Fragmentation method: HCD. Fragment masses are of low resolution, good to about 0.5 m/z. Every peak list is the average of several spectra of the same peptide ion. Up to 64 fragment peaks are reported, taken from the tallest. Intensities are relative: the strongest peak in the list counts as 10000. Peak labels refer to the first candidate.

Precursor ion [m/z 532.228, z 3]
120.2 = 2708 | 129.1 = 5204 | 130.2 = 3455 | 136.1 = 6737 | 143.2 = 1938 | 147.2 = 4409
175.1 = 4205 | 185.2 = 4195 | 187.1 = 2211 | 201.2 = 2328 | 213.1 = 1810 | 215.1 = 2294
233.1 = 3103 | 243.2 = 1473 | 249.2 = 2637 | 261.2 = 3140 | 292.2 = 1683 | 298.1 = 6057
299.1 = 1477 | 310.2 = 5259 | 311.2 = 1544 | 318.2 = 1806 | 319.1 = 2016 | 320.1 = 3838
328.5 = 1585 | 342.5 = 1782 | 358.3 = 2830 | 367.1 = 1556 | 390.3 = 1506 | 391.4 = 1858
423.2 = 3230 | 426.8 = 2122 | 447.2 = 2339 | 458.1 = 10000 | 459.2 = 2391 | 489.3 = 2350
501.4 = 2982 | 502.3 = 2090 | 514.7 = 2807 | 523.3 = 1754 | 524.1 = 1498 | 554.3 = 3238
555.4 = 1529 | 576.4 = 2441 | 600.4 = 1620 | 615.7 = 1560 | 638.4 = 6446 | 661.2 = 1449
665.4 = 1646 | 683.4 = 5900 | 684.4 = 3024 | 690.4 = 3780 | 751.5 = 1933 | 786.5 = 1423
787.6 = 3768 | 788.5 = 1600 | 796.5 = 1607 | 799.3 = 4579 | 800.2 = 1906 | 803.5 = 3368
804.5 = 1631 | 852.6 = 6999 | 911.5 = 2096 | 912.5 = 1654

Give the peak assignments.
147.2  y1 +K
310.2  y2 +Y
423.2  y3 +I
554.3  y4 +M
683.4  y5 +E
796.5  y6 +I
911.5  y7 +D
298.1  b2 +C[+57.0215]H
458.1  b3 +C[+57.0215]
799.3  b6 +PED
129.1  y1-H2O
292.2  y2-H2O
665.4  y5-H2O
391.4  b6-H2O++
136.1  immonium Y
459.2  b3 13C
555.4  y4 13C
684.4  y5 13C
800.2  b6 13C

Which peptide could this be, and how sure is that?
C[+57.0215]HC[+57.0215]PEDIEMIYK
Posterior probability: 99%

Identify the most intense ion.
m/z 458.1: b3, the first 3 residues (CHC), charge 1+.